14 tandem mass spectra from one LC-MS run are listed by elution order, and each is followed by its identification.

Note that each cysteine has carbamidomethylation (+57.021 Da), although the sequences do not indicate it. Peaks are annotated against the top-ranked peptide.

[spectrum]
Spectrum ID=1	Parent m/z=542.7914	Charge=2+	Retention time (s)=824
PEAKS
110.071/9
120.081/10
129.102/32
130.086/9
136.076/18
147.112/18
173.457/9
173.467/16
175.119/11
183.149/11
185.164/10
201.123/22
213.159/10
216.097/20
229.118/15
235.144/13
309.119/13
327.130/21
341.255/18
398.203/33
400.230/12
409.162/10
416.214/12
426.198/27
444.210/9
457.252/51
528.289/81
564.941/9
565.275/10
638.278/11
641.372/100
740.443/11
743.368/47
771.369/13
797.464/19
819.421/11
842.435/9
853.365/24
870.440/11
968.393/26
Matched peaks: 175.119: y1 +R | 400.230: y4 +GPA | 457.252: y5 +G | 528.289: y6 +A | 641.372: y7 +I | 740.443: y8 +V | 797.464: y9 +G | 444.210: b5 | 327.130: b4-H2O | 426.198: b5-H2O | 416.214: a5 | 185.164: VI-CO internal | 213.159: VI internal | 216.097: GTG internal
Rank 1: EGTGVIAGGPAR (0.99)
Chemical formula: C45H77N15O16
Order taken from the database: E1-T3, G9-A11

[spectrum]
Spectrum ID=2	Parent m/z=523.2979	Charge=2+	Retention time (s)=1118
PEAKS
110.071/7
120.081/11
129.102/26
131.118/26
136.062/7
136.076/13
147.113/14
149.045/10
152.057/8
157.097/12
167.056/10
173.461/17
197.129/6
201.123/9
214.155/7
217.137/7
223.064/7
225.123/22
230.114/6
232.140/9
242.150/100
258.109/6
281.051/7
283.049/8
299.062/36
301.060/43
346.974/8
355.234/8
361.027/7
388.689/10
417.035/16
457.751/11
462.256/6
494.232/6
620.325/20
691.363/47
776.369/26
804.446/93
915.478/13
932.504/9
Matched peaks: 147.113: y1 +K | 462.256: y4 +SVE | 620.325: y6 +SA | 691.363: y7 +A | 804.446: y8 +I | 932.504: y9 +Q | 242.150: b2 +IQ | 355.234: b3 +I | 129.102: y1-H2O | 915.478: y9-NH3 | 457.751: y9-H2O++ | 225.123: b2-NH3 | 214.155: a2 | 230.114: ASA internal
Rank 1: IQIASASVEK (0.99)
Chemical formula: C45H80N12O16
Order taken from the database: S5-A6, S7-E9

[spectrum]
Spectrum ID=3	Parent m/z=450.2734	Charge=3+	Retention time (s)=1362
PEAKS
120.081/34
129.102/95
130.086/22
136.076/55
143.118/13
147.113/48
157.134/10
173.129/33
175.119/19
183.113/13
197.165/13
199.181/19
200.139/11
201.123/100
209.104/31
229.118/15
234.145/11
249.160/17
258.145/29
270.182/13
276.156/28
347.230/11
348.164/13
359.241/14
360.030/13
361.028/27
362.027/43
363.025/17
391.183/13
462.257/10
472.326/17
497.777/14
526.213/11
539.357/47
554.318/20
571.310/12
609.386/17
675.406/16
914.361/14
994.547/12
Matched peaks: 175.119: y1 +R | 359.241: y3 +LA | 472.326: y4 +L | 609.386: y5 +H | 462.257: y8++ +DQA | 994.547: y9 +A | 497.777: y9++ | 554.318: y10++ +I
Rank 1: KIIADQAHLLAR (0.90)
Chemical formula: C60H105N19O16
Order taken from the database: K1-I2, D5-A7, L10-A11

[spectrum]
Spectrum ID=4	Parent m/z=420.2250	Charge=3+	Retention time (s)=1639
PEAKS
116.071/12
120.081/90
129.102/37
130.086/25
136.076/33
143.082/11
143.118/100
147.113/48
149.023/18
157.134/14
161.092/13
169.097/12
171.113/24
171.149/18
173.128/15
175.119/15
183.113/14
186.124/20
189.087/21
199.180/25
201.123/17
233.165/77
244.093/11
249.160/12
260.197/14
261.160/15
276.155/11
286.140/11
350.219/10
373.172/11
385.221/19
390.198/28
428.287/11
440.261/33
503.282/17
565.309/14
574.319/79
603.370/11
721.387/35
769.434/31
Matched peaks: 147.113: y1 +K | 769.434: y7 | 385.221: y7++ | 171.113: b2 +GL | 129.102: y1-H2O | 130.086: y1-NH3 | 143.118: a2 | 120.081: F immonium
Rank 1: GLSTMPAHAFVK (0.90)
Chemical formula: C57H91N15O15S
Order taken from the database: G1-L2, S3-M5, P6-V11

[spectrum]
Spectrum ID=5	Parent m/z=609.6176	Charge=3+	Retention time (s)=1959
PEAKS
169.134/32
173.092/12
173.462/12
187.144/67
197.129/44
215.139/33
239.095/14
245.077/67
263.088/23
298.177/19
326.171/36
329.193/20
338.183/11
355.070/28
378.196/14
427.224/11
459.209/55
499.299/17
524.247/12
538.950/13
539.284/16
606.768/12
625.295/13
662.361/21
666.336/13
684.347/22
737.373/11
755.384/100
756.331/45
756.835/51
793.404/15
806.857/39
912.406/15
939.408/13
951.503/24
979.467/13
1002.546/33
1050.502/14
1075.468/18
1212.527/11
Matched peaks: 338.183: y2 +YR | 524.247: y4 +GE | 625.295: y5 +T | 912.406: y8 +DAT | 1075.468: y9 +Y | 1212.527: y10 +H | 606.768: y10++ | 756.331: y13++ +PAM | 806.857: y14++ +T | 215.139: b2 +LT | 197.129: b2-H2O | 298.177: b3-H2O | 187.144: a2 | 756.835: y13++ isotope
Rank 1: LTTPAMHYDATTGEYR (0.99)
Chemical formula: C79H119N21O27S
Order taken from the database: L1-T2, P4-M6, D9-T11, G13-E14, Y15-R16

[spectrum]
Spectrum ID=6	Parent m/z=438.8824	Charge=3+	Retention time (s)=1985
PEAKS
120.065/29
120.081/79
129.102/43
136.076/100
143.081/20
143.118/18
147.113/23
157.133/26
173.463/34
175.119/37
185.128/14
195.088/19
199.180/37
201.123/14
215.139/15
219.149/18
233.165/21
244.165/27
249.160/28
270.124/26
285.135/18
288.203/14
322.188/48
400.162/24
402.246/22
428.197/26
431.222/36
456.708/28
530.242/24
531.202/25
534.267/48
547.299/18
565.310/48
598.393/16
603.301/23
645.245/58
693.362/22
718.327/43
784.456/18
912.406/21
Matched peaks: 175.119: y1 +R | 603.301: y5 | 718.327: y6 +D | 428.197: y7++ +H | 912.406: y8 +G | 456.708: y8++ | 530.242: y9++ +F | 143.081: b2 +AA | 120.081: F immonium
Rank 1: AAIFGHDANWGR (0.99)
Chemical formula: C59H83N19O16
Order taken from the database: A8-G11

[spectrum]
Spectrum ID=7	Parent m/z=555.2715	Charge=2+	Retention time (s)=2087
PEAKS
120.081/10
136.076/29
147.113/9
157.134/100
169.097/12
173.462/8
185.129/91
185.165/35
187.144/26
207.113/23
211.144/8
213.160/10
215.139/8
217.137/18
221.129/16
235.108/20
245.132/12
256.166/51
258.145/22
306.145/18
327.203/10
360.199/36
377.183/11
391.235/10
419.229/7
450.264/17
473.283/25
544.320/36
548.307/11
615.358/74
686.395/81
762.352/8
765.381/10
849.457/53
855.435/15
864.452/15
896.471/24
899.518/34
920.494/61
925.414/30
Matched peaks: 147.113: y1 +K | 762.352: y6 | 925.414: y7 +Y | 185.129: b2 +AI | 258.145: y2-H2O | 157.134: a2 | 136.076: Y immonium
Rank 1: AIYDELEEK (0.90)
Chemical formula: C49H76N10O19
Order taken from the database: A1-I2, D4-E8

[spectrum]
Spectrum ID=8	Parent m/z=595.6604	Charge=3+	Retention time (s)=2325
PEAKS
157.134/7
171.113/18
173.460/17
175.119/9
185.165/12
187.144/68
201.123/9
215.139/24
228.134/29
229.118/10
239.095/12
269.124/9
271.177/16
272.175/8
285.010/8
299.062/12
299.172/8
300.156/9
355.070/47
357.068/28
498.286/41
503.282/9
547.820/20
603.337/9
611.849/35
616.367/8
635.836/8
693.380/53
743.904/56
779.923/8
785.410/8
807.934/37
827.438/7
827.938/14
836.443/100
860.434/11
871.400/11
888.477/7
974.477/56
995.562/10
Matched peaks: 175.119: y1 +R | 995.562: y8 | 498.286: y8++ | 547.820: y9++ +V | 611.849: y10++ +Q | 693.380: y11++ +Y | 743.904: y12++ +T | 807.934: y14++ +GA | 836.443: y15++ +G | 171.113: b2 +IG | 228.134: b3 +G | 299.172: b4 +A | 603.337: y10-NH3++ | 827.438: y15-H2O++ | 827.938: y15-NH3++ | 271.177: a4 | 201.123: EV-CO internal | 229.118: EV internal
Rank 1: IGGATYQVPIEVRPER (0.99)
Chemical formula: C79H129N23O24
Order taken from the database: P9-E15

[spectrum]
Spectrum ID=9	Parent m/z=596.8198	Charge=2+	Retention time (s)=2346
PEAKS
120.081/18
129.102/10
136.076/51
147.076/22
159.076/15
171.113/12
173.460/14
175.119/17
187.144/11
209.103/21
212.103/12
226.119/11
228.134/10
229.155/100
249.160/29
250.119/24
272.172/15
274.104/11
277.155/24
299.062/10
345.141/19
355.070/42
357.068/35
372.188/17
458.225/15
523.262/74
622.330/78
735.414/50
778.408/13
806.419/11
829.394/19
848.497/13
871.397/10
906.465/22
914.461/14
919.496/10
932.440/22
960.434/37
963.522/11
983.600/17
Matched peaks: 175.119: y1 +R | 523.262: y5 | 622.330: y6 +V | 735.414: y7 +L | 848.497: y8 +L | 963.522: y9 +D | 159.076: b2 +AS | 345.141: b4 +AD | 458.225: b5 +L | 212.103: b3-H2O | 228.134: VGA internal | 274.104: SAD internal | 136.076: Y immonium
Rank 1: ASADLLVGAYGR (0.99)
Chemical formula: C52H85N15O17
Order taken from the database: A1-S2, G8-G11

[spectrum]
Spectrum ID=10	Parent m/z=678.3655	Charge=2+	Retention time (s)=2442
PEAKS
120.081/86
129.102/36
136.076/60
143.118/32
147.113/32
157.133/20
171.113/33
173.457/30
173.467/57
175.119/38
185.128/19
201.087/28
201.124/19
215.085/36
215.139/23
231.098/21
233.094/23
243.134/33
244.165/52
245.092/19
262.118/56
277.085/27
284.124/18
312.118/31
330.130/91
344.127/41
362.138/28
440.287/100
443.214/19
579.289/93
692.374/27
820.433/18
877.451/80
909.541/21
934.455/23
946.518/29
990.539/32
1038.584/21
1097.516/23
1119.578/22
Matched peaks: 147.113: y1 +K | 440.287: y4 +PPV | 909.541: y9 | 1038.584: y10 +E | 171.113: b2 +AV | 129.102: y1-H2O | 143.118: a2
Rank 1: AVM(ox)EALDGLPPVK (0.90)
Chemical formula: C60H102N14O19S
Order taken from the database: A1-V2, A5-L9, P10-V12

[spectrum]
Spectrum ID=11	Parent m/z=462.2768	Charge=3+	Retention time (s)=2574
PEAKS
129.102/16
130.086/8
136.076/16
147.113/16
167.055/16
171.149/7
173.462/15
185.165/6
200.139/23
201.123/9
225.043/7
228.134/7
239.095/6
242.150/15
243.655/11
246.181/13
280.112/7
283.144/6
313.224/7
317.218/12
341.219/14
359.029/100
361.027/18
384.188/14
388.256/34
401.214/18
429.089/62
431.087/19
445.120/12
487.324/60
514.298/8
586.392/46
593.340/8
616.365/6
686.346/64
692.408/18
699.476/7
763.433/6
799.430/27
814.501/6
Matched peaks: 147.113: y1 +K | 246.181: y2 +V | 317.218: y3 +A | 388.256: y4 +A | 487.324: y5 +V | 586.392: y6 +V | 699.476: y7 +I | 814.501: y8 +D | 401.214: b4 | 514.298: b5 +I | 686.346: b7 +GD | 799.430: b8 +I | 129.102: y1-H2O | 130.086: y1-NH3 | 384.188: b4-NH3 | 200.139: NI-CO internal | 228.134: NI internal | 242.150: VAA internal | 341.219: VVAA internal
Rank 1: KTGNIGDIVVAAVK (0.99)
Chemical formula: C61H109N17O19
Order taken from the database: K1-N4

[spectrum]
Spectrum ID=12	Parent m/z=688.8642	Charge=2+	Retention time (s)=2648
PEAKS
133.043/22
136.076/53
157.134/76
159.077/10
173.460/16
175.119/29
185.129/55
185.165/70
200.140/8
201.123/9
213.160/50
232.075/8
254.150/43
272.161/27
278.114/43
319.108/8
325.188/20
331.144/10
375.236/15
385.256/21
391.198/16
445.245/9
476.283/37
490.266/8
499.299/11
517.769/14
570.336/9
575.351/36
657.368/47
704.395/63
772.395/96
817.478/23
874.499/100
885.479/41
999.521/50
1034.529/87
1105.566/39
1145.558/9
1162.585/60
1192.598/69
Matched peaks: 175.119: y1 +R | 375.236: y3 +SI | 476.283: y4 +T | 575.351: y5 +V | 704.395: y6 +E | 817.478: y7 +L | 874.499: y8 +G | 1034.529: y9 +C | 517.769: y9++ | 1105.566: y10 +A | 1192.598: y11 +S | 185.129: b2 +AL | 272.161: b3 +S | 254.150: b3-H2O | 325.188: b4-H2O | 157.134: a2 | 159.077: SA internal | 201.123: LS internal | 232.075: AC internal | 319.108: SAC internal | 331.144: CGL internal | 133.043: C(cam) immonium
Rank 1: ALSACGLEVTSIR (0.99)
Chemical formula: C57H101N17O20S
Order taken from the database: A1-L2, S11-I12

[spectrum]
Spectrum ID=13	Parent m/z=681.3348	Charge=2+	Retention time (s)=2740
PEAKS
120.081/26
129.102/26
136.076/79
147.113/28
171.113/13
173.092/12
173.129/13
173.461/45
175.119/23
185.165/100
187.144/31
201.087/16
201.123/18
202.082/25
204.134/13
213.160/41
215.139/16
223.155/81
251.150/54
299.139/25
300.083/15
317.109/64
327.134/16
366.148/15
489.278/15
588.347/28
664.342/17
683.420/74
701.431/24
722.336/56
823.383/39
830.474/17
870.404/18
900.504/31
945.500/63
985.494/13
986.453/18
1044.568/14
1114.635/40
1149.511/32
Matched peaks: 147.113: y1 +K | 722.336: y6 | 823.383: y7 +T | 986.453: y8 +Y | 1149.511: y9 +Y | 213.160: b2 +LV | 985.494: b8 | 129.102: y1-H2O | 185.165: a2 | 120.081: F immonium | 136.076: Y immonium
Rank 1: LVYYTPTFDDK (0.99)
Chemical formula: C65H92N12O20
Order taken from the database: L1-V2, P6-F8

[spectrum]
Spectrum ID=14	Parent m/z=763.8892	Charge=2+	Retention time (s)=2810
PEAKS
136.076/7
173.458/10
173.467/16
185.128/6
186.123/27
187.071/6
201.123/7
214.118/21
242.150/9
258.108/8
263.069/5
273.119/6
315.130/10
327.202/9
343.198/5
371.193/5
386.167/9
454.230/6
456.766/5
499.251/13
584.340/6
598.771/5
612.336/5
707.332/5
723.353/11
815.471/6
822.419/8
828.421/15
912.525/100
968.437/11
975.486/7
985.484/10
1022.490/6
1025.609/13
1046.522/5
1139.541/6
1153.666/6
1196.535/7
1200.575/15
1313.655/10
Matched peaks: 723.353: y7 | 822.419: y8 +V | 985.484: y9 +Y | 1200.575: y11 +SQ | 1313.655: y12 +L | 214.118: b2 +NV | 327.202: b3 +L | 186.123: a2 | 136.076: Y immonium
Rank 1: NVLSQYVSSDSLSK (0.90)
Chemical formula: C65H107N17O25
Order taken from the database: N1-V2, S4-Q5, S8-K14

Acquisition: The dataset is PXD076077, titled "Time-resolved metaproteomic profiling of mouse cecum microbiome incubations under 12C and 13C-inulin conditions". Enzyme: trypsin. Instrument: Orbitrap Fusion (fragmentation by HCD).